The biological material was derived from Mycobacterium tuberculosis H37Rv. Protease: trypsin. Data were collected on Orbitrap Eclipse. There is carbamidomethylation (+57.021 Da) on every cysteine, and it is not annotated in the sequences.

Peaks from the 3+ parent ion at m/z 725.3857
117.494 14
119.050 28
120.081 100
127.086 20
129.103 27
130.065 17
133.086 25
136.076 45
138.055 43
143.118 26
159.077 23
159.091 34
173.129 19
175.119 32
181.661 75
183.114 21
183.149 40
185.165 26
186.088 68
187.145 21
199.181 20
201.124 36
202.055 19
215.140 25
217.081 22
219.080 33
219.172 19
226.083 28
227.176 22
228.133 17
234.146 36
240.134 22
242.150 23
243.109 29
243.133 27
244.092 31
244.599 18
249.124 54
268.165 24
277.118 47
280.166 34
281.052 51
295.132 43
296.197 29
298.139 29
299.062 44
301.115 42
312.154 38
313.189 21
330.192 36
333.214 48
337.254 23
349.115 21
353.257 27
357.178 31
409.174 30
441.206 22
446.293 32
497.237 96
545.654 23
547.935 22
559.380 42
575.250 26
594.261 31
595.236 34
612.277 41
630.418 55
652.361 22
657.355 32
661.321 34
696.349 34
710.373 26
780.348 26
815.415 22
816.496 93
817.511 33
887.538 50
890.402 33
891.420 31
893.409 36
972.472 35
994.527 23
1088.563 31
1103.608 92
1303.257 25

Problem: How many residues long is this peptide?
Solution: Residues: 20.

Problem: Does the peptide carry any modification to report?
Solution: Modifications to report: none.

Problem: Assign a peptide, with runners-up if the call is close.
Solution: FEPLGIDEAVSEAWALLVSK
Certainty: secure, 99%

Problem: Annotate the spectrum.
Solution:
ion	m/z
immonium F	120.081
y(1)-H2O	129.103
immonium W	159.091
y(4)-NH3++	215.140
y(2)	234.146
a(2)	249.124
int. PLG	268.165
b(2)	277.118
y(3)	333.214
y(4)	446.293
y(5)	559.380
y(6)	630.418
b(6)	657.355
y(7)	816.496
y(8)	887.538
b(9)	972.472
y(10)	1103.608

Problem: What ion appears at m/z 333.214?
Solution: The peak at m/z 333.214 is the ion y(3), which here means the last 3 residues (VSK), charge 1+.

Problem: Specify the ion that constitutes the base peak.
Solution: The ion observed at m/z 120.081 is immonium F. It represents the immonium ion of phenylalanine.